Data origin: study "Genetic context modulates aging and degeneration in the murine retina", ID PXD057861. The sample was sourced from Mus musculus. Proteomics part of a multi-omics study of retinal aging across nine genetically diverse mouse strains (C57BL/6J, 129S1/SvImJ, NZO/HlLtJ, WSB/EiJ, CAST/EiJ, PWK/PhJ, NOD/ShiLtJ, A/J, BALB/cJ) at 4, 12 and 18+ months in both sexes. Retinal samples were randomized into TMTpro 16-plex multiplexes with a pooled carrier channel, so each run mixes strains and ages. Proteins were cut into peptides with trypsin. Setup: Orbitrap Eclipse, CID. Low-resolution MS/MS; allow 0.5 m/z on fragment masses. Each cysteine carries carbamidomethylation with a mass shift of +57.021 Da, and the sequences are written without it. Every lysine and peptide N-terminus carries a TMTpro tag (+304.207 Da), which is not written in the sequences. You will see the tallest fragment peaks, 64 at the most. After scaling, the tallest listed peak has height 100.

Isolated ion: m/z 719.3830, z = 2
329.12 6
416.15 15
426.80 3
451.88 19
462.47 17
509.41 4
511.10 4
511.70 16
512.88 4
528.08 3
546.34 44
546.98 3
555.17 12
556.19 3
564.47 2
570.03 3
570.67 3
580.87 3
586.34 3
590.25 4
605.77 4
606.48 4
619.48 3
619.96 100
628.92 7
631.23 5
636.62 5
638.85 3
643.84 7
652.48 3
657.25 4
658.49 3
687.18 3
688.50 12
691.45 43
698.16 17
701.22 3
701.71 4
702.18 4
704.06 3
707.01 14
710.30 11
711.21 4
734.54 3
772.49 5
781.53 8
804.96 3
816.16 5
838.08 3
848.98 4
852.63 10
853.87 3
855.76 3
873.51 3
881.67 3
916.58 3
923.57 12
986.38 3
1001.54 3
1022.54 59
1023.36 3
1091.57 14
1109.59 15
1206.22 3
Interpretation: ELSFAAVSFY
Posterior probability: 0.99
Elemental formula: C63[13C]7H101N11[15N]2O19
Precursor error: +0.2 ppm
Intensity explained: 27%
Backbone bonds with an ion: 5 of 9
Protein match: Fatty acid synthase (Fasn, P19096)
Species: Mus musculus
Specificity: one end was not made by the enzyme
Peak assignments:
329.12 6 y2
416.15 15 y3
426.80 3 ?
451.88 19 ?
462.47 17 ?
509.41 4 ?
511.10 4 ?
511.70 16 ?
512.88 4 ?
528.08 3 ?
546.34 44 ?
546.98 3 ?
555.17 12 ?
556.19 3 ?
564.47 2 ?
570.03 3 ?
570.67 3 ?
580.87 3 ?
586.34 3 y5
590.25 4 ?
605.77 4 ?
606.48 4 ?
619.48 3 ?
619.96 100 ?
628.92 7 ?
631.23 5 ?
636.62 5 ?
638.85 3 ?
643.84 7 ?
652.48 3 ?
657.25 4 y6
658.49 3 ?
687.18 3 ?
688.50 12 ?
691.45 43 ?
698.16 17 ?
701.22 3 ?
701.71 4 ?
702.18 4 ?
704.06 3 ?
707.01 14 ?
710.30 11 p-H2O²⁺
711.21 4 ?
734.54 3 ?
772.49 5 ?
781.53 8 b4
804.96 3 ?
816.16 5 ?
838.08 3 ?
848.98 4 ?
852.63 10 b5
853.87 3 ?
855.76 3 ?
873.51 3 ?
881.67 3 ?
916.58 3 ?
923.57 12 b6
986.38 3 ?
1001.54 3 ?
1022.54 59 b7
1023.36 3 b7 isotope
1091.57 14 b8-H2O
1109.59 15 b8
1206.22 3 ?